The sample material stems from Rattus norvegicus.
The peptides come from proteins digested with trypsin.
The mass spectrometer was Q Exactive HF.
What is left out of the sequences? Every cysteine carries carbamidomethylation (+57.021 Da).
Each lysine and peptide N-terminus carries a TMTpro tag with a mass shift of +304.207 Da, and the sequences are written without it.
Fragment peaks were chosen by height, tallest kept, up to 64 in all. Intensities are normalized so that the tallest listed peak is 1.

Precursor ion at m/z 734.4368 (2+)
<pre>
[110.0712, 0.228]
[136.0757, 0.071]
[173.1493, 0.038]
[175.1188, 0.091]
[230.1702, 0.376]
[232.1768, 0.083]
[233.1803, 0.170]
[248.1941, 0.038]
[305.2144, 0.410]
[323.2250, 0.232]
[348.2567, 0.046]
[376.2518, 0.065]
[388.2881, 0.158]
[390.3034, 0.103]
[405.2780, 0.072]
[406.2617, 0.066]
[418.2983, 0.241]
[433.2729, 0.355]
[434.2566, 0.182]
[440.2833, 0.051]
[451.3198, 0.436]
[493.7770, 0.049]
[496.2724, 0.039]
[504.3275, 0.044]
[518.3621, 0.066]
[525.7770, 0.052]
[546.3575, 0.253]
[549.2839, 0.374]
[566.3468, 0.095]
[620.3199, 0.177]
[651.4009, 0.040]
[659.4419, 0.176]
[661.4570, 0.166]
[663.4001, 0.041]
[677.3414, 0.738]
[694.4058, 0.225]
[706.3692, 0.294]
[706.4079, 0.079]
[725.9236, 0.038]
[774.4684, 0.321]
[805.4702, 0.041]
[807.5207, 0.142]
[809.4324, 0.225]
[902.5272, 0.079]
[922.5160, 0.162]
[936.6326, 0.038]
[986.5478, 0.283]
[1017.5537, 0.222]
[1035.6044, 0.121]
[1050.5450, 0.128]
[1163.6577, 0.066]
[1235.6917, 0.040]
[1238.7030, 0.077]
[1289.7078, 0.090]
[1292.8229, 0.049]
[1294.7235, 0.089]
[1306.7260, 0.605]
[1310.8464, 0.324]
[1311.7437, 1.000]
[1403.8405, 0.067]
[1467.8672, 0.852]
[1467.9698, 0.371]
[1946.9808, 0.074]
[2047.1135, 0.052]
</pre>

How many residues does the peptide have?
7 residues.

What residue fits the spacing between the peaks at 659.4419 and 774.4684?
Spacing 115.0265 -> aspartate (D), residue mass 115.0269.

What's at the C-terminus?
K, lysine.

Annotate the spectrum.
451.32 [y1]; 566.35 [y2]; 694.41 [y3]; 809.43 [y4]; 922.52 [y5]; 1035.60 [y6]; 433.27 [b1]; 546.36 [b2]; 659.44 [b3]; 774.47 [b4]; 902.53 [b5]; 1017.55 [b6]; 405.28 [a1]; 518.36 [a2]; 725.92 [precursor-NH3 2+]; 1467.87 [precursor]; 305.21 [whole tag]

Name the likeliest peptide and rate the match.
  QIIDQDK, probability 99%

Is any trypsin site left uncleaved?
None were missed.